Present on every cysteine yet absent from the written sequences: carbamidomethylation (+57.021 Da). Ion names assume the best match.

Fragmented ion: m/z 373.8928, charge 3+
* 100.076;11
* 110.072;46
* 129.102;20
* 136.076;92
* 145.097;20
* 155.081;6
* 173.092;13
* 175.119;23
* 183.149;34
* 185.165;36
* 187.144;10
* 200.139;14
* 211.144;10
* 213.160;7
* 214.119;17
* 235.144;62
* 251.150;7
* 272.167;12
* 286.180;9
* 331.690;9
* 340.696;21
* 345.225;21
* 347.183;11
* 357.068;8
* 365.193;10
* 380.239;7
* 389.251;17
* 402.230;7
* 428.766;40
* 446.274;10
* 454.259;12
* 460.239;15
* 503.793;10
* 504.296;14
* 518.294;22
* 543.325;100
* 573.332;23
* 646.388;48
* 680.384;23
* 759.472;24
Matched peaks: y1 (175.119) | y3 (389.251) | y4 (446.274) | y5 (543.325) | y5^2 (272.167) | y6 (680.384) | y6^2 (340.696) | y8^2 (454.259) | y9^2 (503.793) | b2 (213.160) | y6-H2O^2 (331.690) | a2 (185.165) | NIH internal (365.193) | imm(H) (110.072)
Assignment: IVNIHPGITR (very strong, 99%)
PTMs: none
Chemical formula: C50H86N16O13
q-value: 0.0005
Precursor neutral mass: 1118.657 Da
Order taken from the database: N3-I4, I8-T9

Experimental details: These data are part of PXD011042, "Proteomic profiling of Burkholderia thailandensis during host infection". Species listed for the study: Homo sapiens and Burkholderia thailandensis. Click reaction with biotin-alkyne and streptavidin enrichment; short SDS-PAGE lane cut into 10 bands, in-gel trypsin digestion; nanoLC C18 coupled to Q Exactive, data-dependent top-15, label-free spectral counting. Sample details: extract: total lysate (input); fraction: gel band 9. Digested with trypsin. The experiment used Q Exactive as its mass spectrometer.